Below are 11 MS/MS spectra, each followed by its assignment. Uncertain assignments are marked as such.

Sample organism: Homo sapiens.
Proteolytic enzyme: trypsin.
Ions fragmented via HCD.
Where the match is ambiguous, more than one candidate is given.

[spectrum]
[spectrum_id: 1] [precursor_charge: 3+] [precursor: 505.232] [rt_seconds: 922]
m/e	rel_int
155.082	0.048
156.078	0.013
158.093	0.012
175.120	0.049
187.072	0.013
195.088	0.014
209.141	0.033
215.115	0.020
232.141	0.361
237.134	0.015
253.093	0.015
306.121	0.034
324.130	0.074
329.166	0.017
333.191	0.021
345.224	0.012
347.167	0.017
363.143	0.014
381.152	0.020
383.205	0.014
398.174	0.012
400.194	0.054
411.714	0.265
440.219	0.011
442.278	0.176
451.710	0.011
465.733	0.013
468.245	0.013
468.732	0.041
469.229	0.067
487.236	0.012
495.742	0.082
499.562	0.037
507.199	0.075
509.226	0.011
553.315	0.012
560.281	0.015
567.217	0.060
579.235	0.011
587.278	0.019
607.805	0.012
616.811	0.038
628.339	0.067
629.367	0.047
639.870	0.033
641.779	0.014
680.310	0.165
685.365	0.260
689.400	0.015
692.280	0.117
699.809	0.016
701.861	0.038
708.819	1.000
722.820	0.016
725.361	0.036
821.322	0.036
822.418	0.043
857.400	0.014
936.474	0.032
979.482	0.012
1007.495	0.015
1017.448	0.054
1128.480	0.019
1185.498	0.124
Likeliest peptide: PGGERPVEGGAC(cam)N(deam)GR (0.99)
Modifications: carbamidomethylation on C12 and deamidation on N13; Elemental formula: C59H96N22O23S; Theoretical neutral mass: 1512.6739 Da; Species: Homo sapiens; Precursor neutral mass: 1512.674 Da
Ions assigned:
y(1)	175.12
y(2)	232.14
y(3)	347.17
y(4)	507.20
y(7)	692.28
y(8)	821.32
y(10)	1017.45
y(10)^2+	509.23
y(11)^2+	587.28
y(13)^2+	680.31
y(14)^2+	708.82
b(2)	155.08
b(8)	822.42
b(8)^2+	411.71
b(9)^2+	440.22
b(10)^2+	468.73
b(11)	1007.50
b(13)^2+	641.78
y(1)-NH3	158.09
y(2)-NH3	215.12
y(14)-H2O^2+	699.81
b(11)-NH3^2+	495.74
parent-NH3^3+	499.56
int GE	187.07
int ERP	383.21
int GGER	400.19

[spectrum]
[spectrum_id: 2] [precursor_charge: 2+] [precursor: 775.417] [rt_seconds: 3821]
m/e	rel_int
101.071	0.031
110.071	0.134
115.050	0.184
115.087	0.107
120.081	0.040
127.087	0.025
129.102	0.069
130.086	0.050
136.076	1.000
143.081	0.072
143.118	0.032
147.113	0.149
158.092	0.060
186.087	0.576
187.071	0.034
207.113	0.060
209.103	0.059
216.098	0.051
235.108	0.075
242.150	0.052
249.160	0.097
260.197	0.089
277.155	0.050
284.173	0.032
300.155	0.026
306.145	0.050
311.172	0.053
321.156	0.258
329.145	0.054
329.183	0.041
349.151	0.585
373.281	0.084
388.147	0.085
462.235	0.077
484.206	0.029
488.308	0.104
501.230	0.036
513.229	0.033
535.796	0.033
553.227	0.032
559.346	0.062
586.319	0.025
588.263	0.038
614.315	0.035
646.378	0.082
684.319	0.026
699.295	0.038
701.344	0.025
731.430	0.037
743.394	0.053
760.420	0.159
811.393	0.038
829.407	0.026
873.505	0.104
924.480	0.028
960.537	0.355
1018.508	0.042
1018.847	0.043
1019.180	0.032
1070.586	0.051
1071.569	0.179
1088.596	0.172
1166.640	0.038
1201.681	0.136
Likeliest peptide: (carb)-AAYLQSLNSADLLK (0.99)
Modifications: carbamylation on the N-terminus; Elemental formula: C68H112N18O23; Theoretical neutral mass: 1548.8148 Da; Precursor neutral mass: 1548.819 Da
Ions assigned:
y(1)	147.11
y(2)	260.20
y(3)	373.28
y(4)	488.31
y(5)	559.35
y(6)	646.38
y(7)	760.42
y(8)	873.51
y(9)	960.54
y(10)	1088.60
y(11)	1201.68
b(1)	115.05
b(2)	186.09
b(3)	349.15
b(4)	462.24
y(1)-H2O	129.10
y(1)-NH3	130.09
y(7)-NH3	743.39
y(10)-H2O	1070.59
y(10)-NH3	1071.57
y(10)-H2O^2+	535.80
a(2)	158.09
a(3)	321.16
int AD	187.07
int AY-CO	207.11
int QS	216.10
int AY	235.11
int LQ	242.15
int YL-CO	249.16
int YL	277.16
int ADL	300.16
int LQS-H2O	311.17
int LQS	329.18
int NSAD	388.15
immonium Q	101.07
immonium Y	136.08

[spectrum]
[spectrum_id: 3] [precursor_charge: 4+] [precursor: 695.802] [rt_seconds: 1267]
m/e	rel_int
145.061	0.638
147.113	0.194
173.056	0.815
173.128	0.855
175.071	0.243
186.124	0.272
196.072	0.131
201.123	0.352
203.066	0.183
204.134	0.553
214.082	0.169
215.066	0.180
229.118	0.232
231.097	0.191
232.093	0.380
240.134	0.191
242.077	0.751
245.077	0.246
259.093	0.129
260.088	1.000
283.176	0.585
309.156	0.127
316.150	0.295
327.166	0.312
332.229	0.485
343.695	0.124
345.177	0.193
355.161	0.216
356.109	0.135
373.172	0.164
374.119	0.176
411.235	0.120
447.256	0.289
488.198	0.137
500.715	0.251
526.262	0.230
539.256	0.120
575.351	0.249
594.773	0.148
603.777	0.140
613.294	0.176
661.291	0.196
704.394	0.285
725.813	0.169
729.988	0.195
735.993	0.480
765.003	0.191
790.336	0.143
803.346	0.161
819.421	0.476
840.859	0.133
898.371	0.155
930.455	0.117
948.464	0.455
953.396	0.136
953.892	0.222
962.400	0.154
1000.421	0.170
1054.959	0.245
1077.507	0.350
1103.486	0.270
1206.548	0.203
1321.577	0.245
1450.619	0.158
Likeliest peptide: N(deam)GSLDSPGKQDTEEDEEEDEKDKGK (0.99)
Modifications: deamidation on N1; Elemental formula: C110H174N30O54; Theoretical neutral mass: 2779.1792 Da; Species: Homo sapiens; Precursor neutral mass: 2779.179 Da
Ions assigned:
y(1)	147.11
y(2)	204.13
y(3)	332.23
y(4)	447.26
y(5)	575.35
y(6)	704.39
y(7)	819.42
y(8)	948.46
y(9)	1077.51
y(9)^2+	539.26
y(10)	1206.55
y(10)^2+	603.78
y(11)	1321.58
y(11)^2+	661.29
y(12)	1450.62
y(12)^2+	725.81
y(13)^2+	790.34
y(14)^2+	840.86
y(15)^2+	898.37
y(16)^2+	962.40
y(18)^2+	1054.96
y(19)^2+	1103.49
y(19)^3+	735.99
y(20)^3+	765.00
y(21)^3+	803.35
b(2)	173.06
b(3)	260.09
b(4)	373.17
b(5)	488.20
y(2)-H2O	186.12
y(6)-H2O^2+	343.70
y(8)-H2O	930.46
y(10)-H2O^2+	594.77
y(16)-H2O^2+	953.40
y(16)-NH3^2+	953.89
b(3)-H2O	242.08
b(4)-H2O	355.16
a(2)	145.06
a(3)	232.09
a(4)	345.18
int SL-CO	173.13
int DS-CO	175.07
int SL	201.12
int DS	203.07
int LD	229.12
int TE	231.10
int ED	245.08
int EE	259.09
int PGK	283.18
int SLD	316.15
int EED-H2O	356.11
int EED	374.12
int PGKQ	411.24
int PGKQD	526.26

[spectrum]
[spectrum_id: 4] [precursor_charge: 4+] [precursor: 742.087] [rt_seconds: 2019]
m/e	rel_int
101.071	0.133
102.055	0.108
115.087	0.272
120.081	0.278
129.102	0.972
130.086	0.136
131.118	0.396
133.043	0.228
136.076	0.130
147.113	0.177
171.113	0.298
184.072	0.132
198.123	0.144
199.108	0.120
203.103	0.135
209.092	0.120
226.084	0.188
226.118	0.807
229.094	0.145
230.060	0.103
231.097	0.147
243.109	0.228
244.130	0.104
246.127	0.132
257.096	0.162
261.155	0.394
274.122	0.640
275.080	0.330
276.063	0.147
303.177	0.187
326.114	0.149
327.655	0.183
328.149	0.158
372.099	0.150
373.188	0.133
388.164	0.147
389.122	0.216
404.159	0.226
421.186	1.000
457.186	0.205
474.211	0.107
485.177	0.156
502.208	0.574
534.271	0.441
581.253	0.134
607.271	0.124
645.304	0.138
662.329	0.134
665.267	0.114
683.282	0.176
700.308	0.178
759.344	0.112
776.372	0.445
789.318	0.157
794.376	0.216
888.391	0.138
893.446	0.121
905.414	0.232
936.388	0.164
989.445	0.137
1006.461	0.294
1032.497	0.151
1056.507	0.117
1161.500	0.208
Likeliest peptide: LC(cam)NNPTPQFGGKDC(cam)VGDVTENQIC(cam)NK (0.90)
Modifications: carbamidomethylation on C2, carbamidomethylation on C14 and carbamidomethylation on C24; Elemental formula: C121H193N37O44S3; Theoretical neutral mass: 2964.3164 Da; Species: Homo sapiens; Precursor neutral mass: 2964.319 Da
Ions assigned:
y(1)	147.11
y(2)	261.16
y(3)	421.19
y(4)	534.27
y(5)	662.33
y(6)	776.37
y(7)	905.41
y(8)	1006.46
b(2)	274.12
b(3)	388.16
b(4)	502.21
b(6)	700.31
y(1)-H2O	129.10
y(1)-NH3	130.09
y(2)-NH3	244.13
y(3)-NH3	404.16
y(5)-NH3	645.30
y(6)-NH3	759.34
y(7)-NH3	888.39
b(4)-NH3	485.18
b(5)-H2O	581.25
b(6)-NH3	683.28
a(2)	246.13
a(4)	474.21
int PT-CO	171.11
int PQ-CO	198.12
int PT	199.11
int TE-CO	203.10
int PQ	226.12
int NN	229.09
int TE	231.10
int NQ	243.11
int C(cam)N	275.08
int DC(cam)	276.06
int PQF	373.19
int C(cam)NN	389.12
immonium Q	101.07
immonium E	102.06
immonium F	120.08
immonium C(cam)	133.04

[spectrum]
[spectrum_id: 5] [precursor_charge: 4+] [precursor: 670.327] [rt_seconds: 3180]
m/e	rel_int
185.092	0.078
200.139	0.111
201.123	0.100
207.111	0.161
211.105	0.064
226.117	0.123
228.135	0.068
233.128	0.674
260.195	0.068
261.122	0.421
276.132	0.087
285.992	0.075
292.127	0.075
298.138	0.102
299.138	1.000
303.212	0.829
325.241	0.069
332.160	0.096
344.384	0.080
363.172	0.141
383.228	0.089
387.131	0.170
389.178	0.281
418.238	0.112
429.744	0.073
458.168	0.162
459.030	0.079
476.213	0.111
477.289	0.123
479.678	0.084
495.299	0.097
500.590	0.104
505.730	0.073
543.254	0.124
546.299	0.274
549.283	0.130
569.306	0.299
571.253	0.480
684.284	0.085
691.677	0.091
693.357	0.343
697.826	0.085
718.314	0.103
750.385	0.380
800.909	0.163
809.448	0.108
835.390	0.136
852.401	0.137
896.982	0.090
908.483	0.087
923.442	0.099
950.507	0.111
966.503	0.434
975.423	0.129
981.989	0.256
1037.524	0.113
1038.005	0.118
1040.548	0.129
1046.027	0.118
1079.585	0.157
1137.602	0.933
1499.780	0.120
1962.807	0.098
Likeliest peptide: YYPYQSFQTPQHPSFLFQDKR selected as M+1 (0.90)
Modifications: none; Elemental formula: C127H173N31O34; Theoretical neutral mass: 2676.2761 Da; Species: Homo sapiens; Precursor neutral mass: 2677.279 Da (M+1 peak)
Ions assigned:
y(2)	303.21
y(3)	418.24
y(4)	546.30
y(5)	693.36
y(8)	1040.55
y(9)	1137.60
y(9)^2+	569.31
y(12)	1499.78
y(12)^2+	750.39
y(12)^3+	500.59
y(13)^2+	800.91
y(16)^2+	981.99
y(17)^2+	1046.03
y(17)-NH3^2+	1037.52
a(2)	299.14
int PS	185.09
int PQ	226.12
int YP-CO	233.13
int YP	261.12
int FQ	276.13
int YQ	292.13
int PSF	332.16
int PYQ	389.18
int PYQS	476.21

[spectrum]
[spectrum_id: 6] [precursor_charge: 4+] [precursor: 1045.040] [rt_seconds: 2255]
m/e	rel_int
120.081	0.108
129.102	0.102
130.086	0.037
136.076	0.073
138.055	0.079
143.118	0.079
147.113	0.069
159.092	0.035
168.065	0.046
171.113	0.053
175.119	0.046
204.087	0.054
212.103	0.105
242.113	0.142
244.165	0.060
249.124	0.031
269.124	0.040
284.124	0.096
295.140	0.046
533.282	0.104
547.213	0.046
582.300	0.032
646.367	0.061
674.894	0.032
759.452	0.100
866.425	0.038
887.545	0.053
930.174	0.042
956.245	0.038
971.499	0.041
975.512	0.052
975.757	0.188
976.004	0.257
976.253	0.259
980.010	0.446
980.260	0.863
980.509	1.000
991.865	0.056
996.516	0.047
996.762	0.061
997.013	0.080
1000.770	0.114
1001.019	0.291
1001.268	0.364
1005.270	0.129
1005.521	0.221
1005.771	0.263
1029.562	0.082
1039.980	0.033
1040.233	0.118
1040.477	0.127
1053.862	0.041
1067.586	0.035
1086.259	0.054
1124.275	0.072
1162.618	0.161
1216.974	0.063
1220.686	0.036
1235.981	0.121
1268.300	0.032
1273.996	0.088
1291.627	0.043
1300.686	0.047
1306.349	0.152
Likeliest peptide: ASTPNGYDNGIIWATWKTRWYSMKKTTMKIIPFNR selected as M+1 (0.60); ASTPN(deam)GYDNGIIWATWKTRWYSMKKTTMKIIPFNR (0.15); ASTPNGYDN(deam)GIIWATWKTRWYSMKKTTMKIIPFNR (0.15)
Species: Homo sapiens; Precursor neutral mass: 4176.131 Da (M+1 peak)
Ions assigned (top candidate):
y(1)	175.12
y(4)	533.28
y(5)	646.37
y(6)	759.45
y(7)	887.55
y(10)	1220.69
y(11)^2+	674.89
y(23)^3+	991.87
y(24)^3+	1029.56
y(26)^3+	1086.26
y(27)^3+	1124.28
y(28)^3+	1162.62
y(29)^3+	1216.97
y(30)^3+	1235.98
y(31)^3+	1274.00
y(32)^3+	1306.35
y(32)^4+	980.01
y(33)^4+	1005.27
b(3)-H2O	242.11
int PNG	269.12
int PNGYD	547.21
immonium F	120.08
immonium Y	136.08
immonium W	159.09
y(32)^4+ iso1	980.26
y(32)^4+ iso2	980.51
y(33)^4+ iso1	1005.52
y(33)^4+ iso2	1005.77

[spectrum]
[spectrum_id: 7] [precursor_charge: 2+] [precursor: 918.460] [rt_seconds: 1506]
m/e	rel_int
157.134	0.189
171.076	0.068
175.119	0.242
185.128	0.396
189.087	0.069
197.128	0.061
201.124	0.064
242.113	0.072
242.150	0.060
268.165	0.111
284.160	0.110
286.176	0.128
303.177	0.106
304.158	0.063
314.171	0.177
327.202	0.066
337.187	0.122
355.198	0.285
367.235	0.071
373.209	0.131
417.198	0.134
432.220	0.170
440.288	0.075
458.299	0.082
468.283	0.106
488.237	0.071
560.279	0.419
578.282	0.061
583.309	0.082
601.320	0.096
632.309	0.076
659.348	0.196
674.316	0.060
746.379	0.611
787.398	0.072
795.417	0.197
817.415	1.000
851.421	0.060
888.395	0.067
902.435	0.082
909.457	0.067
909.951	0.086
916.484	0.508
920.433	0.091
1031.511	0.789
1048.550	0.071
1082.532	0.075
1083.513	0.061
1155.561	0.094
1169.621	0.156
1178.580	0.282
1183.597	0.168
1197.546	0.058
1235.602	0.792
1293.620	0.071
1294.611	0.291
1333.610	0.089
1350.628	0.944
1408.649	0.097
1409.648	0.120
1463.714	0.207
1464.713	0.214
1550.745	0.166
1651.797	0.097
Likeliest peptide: IATSLDGFDVASVQQ(deam)QR (0.70); IATSLDGFDVASVQQQ(deam)R (0.25)
Positional isomers that this scan does not fully resolve.
Species: Homo sapiens; Precursor neutral mass: 1834.905 Da
Ions assigned (top candidate):
y(1)	175.12
y(2)	303.18
y(3)	432.22
y(4)	560.28
y(5)	659.35
y(6)	746.38
y(7)	817.42
y(8)	916.48
y(9)	1031.51
y(10)	1178.58
y(11)	1235.60
y(12)	1350.63
y(13)	1463.71
y(14)	1550.75
y(15)	1651.80
b(2)	185.13
b(3)	286.18
b(4)	373.21
b(6)	601.32
b(9)	920.43
y(12)-NH3	1333.61
b(3)-H2O	268.17
b(4)-H2O	355.20
b(5)-H2O	468.28
b(6)-H2O	583.31
b(8)-H2O	787.40
a(2)	157.13
parent-H2O^2+	909.46
parent-NH3^2+	909.95
int TS-H2O	171.08
int TS	189.09
int SL	201.12
int TSLD	417.20
y(13) iso1	1464.71

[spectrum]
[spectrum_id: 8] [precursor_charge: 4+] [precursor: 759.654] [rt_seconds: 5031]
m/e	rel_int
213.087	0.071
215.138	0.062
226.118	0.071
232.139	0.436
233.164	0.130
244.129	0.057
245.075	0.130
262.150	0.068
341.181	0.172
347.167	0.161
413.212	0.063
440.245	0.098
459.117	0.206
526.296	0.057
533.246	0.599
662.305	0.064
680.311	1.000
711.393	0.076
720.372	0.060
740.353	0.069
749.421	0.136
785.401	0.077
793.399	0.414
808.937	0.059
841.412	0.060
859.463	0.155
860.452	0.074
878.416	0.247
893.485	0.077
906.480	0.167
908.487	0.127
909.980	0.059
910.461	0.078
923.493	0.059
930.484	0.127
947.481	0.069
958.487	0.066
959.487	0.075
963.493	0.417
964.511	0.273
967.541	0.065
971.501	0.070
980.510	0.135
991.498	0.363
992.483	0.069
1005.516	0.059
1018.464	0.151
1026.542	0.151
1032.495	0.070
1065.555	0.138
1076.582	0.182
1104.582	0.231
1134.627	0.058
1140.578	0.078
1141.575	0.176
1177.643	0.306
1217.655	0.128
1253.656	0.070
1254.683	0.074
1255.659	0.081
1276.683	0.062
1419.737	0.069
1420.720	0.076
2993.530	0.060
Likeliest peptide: MTMDKTGLLLLSDPDKVTIGLLFWDGR (0.99)
Modifications: none; Elemental formula: C137H223N33O40S2; Theoretical neutral mass: 3034.5872 Da; Species: Homo sapiens; Precursor neutral mass: 3034.587 Da
Ions assigned:
y(2)	232.14
y(3)	347.17
y(4)	533.25
y(5)	680.31
y(6)	793.40
y(7)	906.48
y(8)	963.49
y(9)	1076.58
y(10)	1177.64
y(11)	1276.68
y(14)^2+	808.94
y(16)^2+	909.98
b(8)	878.42
b(9)	991.50
b(10)	1104.58
b(11)	1217.66
b(13)	1419.74
b(18)^2+	980.51
b(20)^2+	1065.56
y(5)-H2O	662.31
b(18)-H2O^2+	971.50
int DP	213.09
int TI	215.14
int DK	244.13
int PDK	341.18

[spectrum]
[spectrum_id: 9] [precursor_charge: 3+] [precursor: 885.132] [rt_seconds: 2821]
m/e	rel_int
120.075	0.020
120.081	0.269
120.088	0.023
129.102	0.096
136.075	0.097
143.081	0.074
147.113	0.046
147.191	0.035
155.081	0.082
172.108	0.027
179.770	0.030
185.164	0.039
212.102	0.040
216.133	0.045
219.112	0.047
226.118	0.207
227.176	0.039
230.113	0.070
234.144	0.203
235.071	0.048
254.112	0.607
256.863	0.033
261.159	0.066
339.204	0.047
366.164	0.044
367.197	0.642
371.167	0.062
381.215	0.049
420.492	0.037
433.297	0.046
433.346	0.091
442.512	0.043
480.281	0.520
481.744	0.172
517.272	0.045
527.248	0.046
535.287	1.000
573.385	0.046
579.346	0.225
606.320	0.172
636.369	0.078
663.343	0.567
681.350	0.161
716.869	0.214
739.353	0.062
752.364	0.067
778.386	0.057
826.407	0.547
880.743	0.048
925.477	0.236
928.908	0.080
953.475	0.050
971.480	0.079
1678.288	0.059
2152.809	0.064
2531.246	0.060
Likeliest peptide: (ac)-TQILVGVNKDEGTAFLVYGAPGFSK (0.90)
Modifications: acetylation on the N-terminus; Elemental formula: C122H189N29O37; Theoretical neutral mass: 2652.3799 Da; Species: Homo sapiens; Precursor neutral mass: 2652.374 Da
Ions assigned:
y(1)	147.11
y(2)	234.14
y(3)	381.22
y(5)	535.29
y(6)	606.32
y(7)	663.34
y(8)	826.41
y(9)	925.48
y(1)-H2O	129.10
y(2)-H2O	216.13
y(5)-H2O	517.27
b(2)-H2O	254.11
b(3)-H2O	367.20
b(4)-H2O	480.28
b(5)-H2O	579.35
b(6)-H2O	636.37
int PG	155.08
int GTA-H2O	212.10
int AF	219.11
int GAP	226.12
int IL	227.18
int GTA	230.11
int FL	261.16
immonium F	120.08
immonium Y	136.08

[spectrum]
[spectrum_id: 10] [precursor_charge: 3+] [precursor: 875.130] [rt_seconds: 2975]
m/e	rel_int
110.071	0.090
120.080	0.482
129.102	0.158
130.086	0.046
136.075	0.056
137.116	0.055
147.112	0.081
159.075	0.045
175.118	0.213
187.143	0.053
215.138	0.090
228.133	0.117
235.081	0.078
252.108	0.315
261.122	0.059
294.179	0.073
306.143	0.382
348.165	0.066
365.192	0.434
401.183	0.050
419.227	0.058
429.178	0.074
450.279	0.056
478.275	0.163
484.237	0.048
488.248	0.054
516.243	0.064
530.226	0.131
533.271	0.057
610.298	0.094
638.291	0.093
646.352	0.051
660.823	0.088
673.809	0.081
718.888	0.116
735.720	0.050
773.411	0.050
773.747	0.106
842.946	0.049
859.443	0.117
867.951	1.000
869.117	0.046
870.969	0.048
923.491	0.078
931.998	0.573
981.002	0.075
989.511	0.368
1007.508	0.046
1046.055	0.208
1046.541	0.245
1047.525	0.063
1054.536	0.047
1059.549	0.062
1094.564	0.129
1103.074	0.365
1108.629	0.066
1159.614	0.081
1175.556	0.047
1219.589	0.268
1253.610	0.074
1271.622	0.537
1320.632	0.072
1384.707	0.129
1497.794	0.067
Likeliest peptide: TGFINLDKPSNPSSHEVVAWIRR (0.90)
Modifications: none; Elemental formula: C117H183N35O34; Theoretical neutral mass: 2622.3667 Da; Species: Homo sapiens; Precursor neutral mass: 2622.368 Da
Ions assigned:
y(1)	175.12
y(7)^2+	450.28
y(12)^2+	718.89
y(15)^2+	867.95
y(16)^2+	932.00
y(17)^2+	989.51
y(18)^2+	1046.06
y(19)^2+	1103.07
y(20)^2+	1159.61
y(20)^3+	773.41
b(2)	159.08
b(3)	306.14
b(4)	419.23
b(5)	533.27
b(6)	646.35
y(15)-NH3^2+	859.44
y(16)-NH3^2+	923.49
y(17)-NH3^2+	981.00
y(19)-NH3^2+	1094.56
b(5)-NH3	516.24
parent-H2O^3+	869.12
int IN	228.13
immonium H	110.07
immonium F	120.08
y(20)^3+ iso1	773.75

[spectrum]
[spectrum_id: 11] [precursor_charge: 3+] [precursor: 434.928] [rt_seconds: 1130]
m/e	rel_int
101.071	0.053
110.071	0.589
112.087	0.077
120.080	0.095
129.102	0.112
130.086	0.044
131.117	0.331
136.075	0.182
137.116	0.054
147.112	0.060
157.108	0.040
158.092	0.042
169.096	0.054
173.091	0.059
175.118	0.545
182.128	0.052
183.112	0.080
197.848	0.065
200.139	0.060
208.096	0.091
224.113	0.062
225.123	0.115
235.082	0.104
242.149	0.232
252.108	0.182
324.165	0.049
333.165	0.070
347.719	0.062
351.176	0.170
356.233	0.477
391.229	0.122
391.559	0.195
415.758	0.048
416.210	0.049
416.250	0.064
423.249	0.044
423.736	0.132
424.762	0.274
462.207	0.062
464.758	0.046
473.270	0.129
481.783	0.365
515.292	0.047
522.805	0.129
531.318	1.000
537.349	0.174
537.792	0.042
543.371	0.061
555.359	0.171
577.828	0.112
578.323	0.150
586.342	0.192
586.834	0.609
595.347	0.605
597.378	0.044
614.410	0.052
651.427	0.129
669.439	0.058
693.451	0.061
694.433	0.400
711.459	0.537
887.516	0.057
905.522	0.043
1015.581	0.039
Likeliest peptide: IQVNHPAVLRR (0.99)
Modifications: none; Elemental formula: C57H99N21O14; Theoretical neutral mass: 1301.7680 Da; Species: Homo sapiens; Precursor neutral mass: 1301.762 Da
Ions assigned:
y(1)	175.12
y(4)	543.37
y(5)	614.41
y(6)	711.46
y(6)^2+	356.23
y(7)^2+	424.76
y(8)^2+	481.78
y(9)^2+	531.32
y(10)^2+	595.35
b(2)	242.15
y(1)-H2O	157.11
y(1)-NH3	158.09
y(5)-NH3	597.38
y(6)-NH3	694.43
y(6)-NH3^2+	347.72
y(7)-NH3^2+	416.25
y(8)-NH3^2+	473.27
y(9)-NH3^2+	522.81
y(10)-NH3^2+	586.83
b(2)-NH3	225.12
int PA	169.10
int NH-CO	224.11
int NH	252.11
int VNH	351.18
int PAVLR	537.35
immonium Q	101.07
immonium H	110.07
immonium R-NH3	112.09